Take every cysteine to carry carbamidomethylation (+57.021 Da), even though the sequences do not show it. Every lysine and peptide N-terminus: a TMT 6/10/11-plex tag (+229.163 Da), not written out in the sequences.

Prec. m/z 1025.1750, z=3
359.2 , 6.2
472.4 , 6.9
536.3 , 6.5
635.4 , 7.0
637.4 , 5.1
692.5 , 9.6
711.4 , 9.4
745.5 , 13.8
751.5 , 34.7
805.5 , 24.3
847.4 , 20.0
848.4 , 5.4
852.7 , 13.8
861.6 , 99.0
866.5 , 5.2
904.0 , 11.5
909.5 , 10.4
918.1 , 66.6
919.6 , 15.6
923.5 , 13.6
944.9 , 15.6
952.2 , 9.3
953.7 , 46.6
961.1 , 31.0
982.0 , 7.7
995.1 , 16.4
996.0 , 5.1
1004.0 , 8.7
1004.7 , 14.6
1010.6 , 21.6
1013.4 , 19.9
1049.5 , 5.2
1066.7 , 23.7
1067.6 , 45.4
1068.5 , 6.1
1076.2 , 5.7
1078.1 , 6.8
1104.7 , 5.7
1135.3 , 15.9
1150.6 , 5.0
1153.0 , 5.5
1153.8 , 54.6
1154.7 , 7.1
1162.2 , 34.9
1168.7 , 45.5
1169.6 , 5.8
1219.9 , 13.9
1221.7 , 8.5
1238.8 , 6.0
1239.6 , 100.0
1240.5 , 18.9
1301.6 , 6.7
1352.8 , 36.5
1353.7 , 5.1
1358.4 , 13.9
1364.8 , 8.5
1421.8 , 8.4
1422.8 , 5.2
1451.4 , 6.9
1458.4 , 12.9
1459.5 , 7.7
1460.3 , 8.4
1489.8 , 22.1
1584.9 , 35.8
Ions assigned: y2 +CK = 536.3, y3 +T = 637.4, y4 +N = 751.5, y5 +D = 866.5, y6 +G = 923.5, y7 +S = 1010.6, y8 +G = 1067.6, y9 +T = 1168.7, y10 +A = 1239.6, y11 +I = 1352.8, y12 +H = 1489.8, y12²⁺ = 745.5, y16²⁺ = 961.1, y18²⁺ +FS = 1078.1, y19²⁺ +N = 1135.3, y22²⁺ +YGI = 1301.6, y23²⁺ +I = 1358.4, b2 +EI = 472.4, b3 +Y = 635.4, b4 +G = 692.5, b5 +I = 805.5, b6 +N = 919.6, b7 +F = 1066.7, b8 +S = 1153.8, b10 +PN = 1364.8, b11 +G = 1421.8, b12 +Y = 1584.9, b13²⁺ +H = 861.6, b14²⁺ +I = 918.1, b15²⁺ +A = 953.7, b16²⁺ +T = 1004.0, b18²⁺ +GS = 1076.2, b19²⁺ +G = 1104.7, b20²⁺ +D = 1162.2, y8-H2O = 1049.5, y9-H2O = 1150.6, y10-H2O = 1221.7, y16-H2O²⁺ = 952.2, b13-H2O²⁺ = 852.7, b15-H2O²⁺ = 944.9, b16-H2O²⁺ = 995.1, y8 13C = 1068.5, b8 13C = 1154.7, y9 13C = 1169.6, y10 13C = 1240.5, y11 13C = 1353.7, b11 13C = 1422.8
Interpretation: EIYGINFSPNGYHIATGSGDNTCK
Probability correct: 0.99
Other candidates: nothing close
Modified residues: only the fixed ones; Elemental formula: C129[13C]8H207N33[15N]2O43S; Bond coverage: 21 of 23; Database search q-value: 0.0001; Protein: U4/U6 small nuclear ribonucleoprotein Prp4 (PRPF4, O43172); Residues: 409-432; Observed mass: 3072.503 Da; Order not shown by the fragments: P9-N10, C23-K24

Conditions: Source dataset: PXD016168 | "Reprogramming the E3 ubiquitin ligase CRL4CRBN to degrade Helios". Organism of origin: Homo sapiens. Recorded for this sample: run type: fraction series; strain: Jurkat; material: cells; health: T-cell acute lymphoblastic leukemia cell line; time: 4 hours; tmt channels: vehicle (DMSO) x3, ALV1 1 µM, ALV2 1 µM; fraction: 19. Proteolysis was carried out with trypsin. Recorded with CID fragmentation (instrument: Orbitrap Fusion Lumos). Fragment tolerance: 0.5 m/z.